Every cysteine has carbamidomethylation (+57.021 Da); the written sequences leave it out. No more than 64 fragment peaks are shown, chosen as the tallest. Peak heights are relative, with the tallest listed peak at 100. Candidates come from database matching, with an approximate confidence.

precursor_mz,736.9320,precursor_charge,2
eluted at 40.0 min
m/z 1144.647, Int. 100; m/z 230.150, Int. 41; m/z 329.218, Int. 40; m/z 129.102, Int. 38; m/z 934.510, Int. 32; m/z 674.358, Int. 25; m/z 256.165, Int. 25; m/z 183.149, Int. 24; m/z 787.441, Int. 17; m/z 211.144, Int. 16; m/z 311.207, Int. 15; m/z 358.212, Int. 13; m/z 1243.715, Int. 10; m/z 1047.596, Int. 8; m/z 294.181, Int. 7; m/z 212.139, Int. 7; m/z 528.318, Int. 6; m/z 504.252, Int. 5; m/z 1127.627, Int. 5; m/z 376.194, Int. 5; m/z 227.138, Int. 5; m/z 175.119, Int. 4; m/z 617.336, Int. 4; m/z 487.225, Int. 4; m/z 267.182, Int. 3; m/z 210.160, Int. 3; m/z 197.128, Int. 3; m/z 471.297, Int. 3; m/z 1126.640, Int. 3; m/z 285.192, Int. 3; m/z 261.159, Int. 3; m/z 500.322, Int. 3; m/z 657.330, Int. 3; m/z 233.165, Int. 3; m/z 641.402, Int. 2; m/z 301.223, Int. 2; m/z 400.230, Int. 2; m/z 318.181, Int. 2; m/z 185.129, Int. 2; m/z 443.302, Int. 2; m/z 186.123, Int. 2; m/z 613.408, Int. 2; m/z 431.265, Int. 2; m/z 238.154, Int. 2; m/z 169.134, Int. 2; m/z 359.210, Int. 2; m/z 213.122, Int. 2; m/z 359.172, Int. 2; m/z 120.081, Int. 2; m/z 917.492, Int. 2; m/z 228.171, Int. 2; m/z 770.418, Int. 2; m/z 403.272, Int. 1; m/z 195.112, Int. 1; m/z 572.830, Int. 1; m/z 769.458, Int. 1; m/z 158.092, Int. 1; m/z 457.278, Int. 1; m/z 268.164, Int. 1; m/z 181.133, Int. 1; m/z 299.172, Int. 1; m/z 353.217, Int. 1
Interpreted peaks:
immonium F: 120.081
y1-NH3: 158.092
internal VP-CO: 169.134
y1: 175.119
internal PI-CO: 183.149
internal VP: 197.128
internal PI: 211.144
b2-H2O: 212.139
b2-NH3: 213.122
internal KV: 228.171
b2: 230.150
internal IF-CO: 233.165
internal IF: 261.159
internal GIQ: 299.172
a3: 301.223
b3-H2O: 311.207
internal FLG: 318.181
b3: 329.218
internal PIF: 358.212
y4: 376.194
internal IFLG: 431.265
internal VPIF: 457.278
internal PIFL: 471.297
y5-NH3: 487.225
y5: 504.252
internal PIFLG: 528.318
y11(2+): 572.830
y6: 617.336
internal PIFLGI: 641.402
y7-NH3: 657.330
y7: 674.358
y8-NH3: 770.418
y8: 787.441
y9-NH3: 917.492
y9: 934.510
y10: 1047.596
y11-H2O: 1126.640
y11-NH3: 1127.627
y11: 1144.647
y12: 1243.715
Peptide call: TKVPIFLGIQGGSR, very strong, 99%
Chemical formula: C67H113N19O18
Theoretical neutral mass: 1471.8511 Da
Explained intensity: 79%
Backbone bonds with an ion: 10 of 13
Neutral mass: 1471.849 Da
Residues the ladder does not order: T1-K2, G11-S13

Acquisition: Sample conditions: run type: standard. Peptides were fragmented with HCD. The peptides are synthetic standards.